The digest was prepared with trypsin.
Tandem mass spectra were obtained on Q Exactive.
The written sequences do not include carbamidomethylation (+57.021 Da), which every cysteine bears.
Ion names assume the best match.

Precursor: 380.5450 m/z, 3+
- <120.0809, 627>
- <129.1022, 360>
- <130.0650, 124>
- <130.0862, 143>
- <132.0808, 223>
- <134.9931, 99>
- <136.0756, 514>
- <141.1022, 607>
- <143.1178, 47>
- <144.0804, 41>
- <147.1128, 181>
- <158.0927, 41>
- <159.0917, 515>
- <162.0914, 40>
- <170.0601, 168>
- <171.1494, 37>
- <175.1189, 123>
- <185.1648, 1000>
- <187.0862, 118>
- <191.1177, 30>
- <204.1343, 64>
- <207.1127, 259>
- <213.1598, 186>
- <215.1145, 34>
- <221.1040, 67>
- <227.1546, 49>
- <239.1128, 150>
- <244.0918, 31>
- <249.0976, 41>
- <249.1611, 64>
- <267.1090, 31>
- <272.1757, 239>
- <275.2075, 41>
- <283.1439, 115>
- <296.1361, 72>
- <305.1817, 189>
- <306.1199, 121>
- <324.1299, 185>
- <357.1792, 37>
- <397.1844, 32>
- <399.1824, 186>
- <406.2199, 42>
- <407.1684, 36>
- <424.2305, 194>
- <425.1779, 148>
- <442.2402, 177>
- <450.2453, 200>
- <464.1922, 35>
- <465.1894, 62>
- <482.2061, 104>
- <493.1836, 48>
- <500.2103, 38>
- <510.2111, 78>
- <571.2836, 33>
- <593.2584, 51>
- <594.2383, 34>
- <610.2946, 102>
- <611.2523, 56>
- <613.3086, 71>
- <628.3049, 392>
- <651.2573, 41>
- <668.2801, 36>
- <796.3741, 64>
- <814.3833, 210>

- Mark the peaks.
  * 147.11 = y1+
* 204.13 = y2+
* 305.18 = y3+
* 442.24 = y4+
* 571.28 = y5+
* 628.30 = y6+
* 814.38 = y7+
* 213.16 = b2+
* 129.10 = y1-H2O+
* 130.09 = y1-NH3+
* 424.23 = y4-H2O+
* 610.29 = y6-H2O+
* 796.37 = y7-H2O+
* 399.18 = y7-NH3++
* 185.16 = a2+
* 296.14 = int(HTG)
* 306.12 = int(GEH-H2O)
* 324.13 = int(GEH)
* 425.18 = int(GEHT)
* 510.21 = int(WGEH)
* 159.09 = W immonium

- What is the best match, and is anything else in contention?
  LVLWGEHTGK 99%

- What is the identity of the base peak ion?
  mz=185.1648; ion=a2+; description=the first 2 residues (LV), charge 1+, minus CO

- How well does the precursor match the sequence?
  Compared with the calculated m/z (380.5451), the error amounts to -0.3 ppm.